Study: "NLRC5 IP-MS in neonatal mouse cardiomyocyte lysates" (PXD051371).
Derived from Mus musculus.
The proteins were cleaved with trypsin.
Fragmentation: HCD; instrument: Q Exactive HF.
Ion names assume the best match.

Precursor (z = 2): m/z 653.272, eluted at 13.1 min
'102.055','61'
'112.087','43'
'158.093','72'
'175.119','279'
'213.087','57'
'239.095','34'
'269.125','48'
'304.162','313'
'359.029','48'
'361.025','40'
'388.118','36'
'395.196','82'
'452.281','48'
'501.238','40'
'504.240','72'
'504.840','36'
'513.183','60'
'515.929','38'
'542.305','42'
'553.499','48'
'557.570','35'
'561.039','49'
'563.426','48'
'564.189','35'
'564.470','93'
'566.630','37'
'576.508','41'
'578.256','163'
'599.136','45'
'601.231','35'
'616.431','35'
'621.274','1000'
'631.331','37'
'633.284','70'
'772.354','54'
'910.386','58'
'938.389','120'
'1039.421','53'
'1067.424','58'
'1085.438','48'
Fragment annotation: 175.12 -> y1+ | 304.16 -> y2+ | 504.24 -> y4+ | 633.28 -> y5+ | 395.20 -> y6++ | 388.12 -> b3+ | 158.09 -> y1-NH3+ | 772.35 -> y6-NH3+ | 938.39 -> b8-CH4SO+ | 1067.42 -> b9-CH4SO+ | 213.09 -> a2+ | 621.27 -> precursor-CH4SO++ | 102.06 -> imm. E | 112.09 -> imm. R-NH3
Leading candidate: (-17.03)-QEM(+15.99)EREAEER (confidence 99%)
PTMs: cyclisation to pyroglutamate on the N-terminus and oxidation on M3
Calculated mass: 1304.5303 Da
Bonds covered: 6 of 9
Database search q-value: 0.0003
Observed mass: 1304.529 Da
Residues the ladder does not order: Q1-M3, A7-E8